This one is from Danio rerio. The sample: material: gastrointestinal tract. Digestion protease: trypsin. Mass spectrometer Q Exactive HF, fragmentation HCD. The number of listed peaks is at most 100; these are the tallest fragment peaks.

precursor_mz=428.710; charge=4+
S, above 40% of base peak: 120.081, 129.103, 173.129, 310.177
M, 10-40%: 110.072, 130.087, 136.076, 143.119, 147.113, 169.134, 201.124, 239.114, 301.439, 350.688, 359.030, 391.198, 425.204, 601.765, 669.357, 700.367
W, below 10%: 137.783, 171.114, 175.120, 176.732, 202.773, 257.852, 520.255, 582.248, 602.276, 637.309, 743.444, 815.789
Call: SLTHLDDTEFKDYK, good, 90%
Modified residues: none; Molecular formula: C76H114N18O27; Intensity explained: 71%; Backbone bonds with an ion: 6 of 13; Order taken from the database: S1-L2, T3-H4, L5-E9, F10-K11
Fragment assignments: 110.072 [immonium H], 120.081 [immonium F], 129.103 [y1-18], 130.087 [y1-17], 136.076 [immonium Y], 147.113 [y1], 173.129 [a2], 201.124 [b2], 239.114 [int(TH)], 310.177 [y2], 350.688 [y5^2], 391.198 [int(FKD)], 425.204 [y3], 637.309 [y10^2], 700.367 [y5]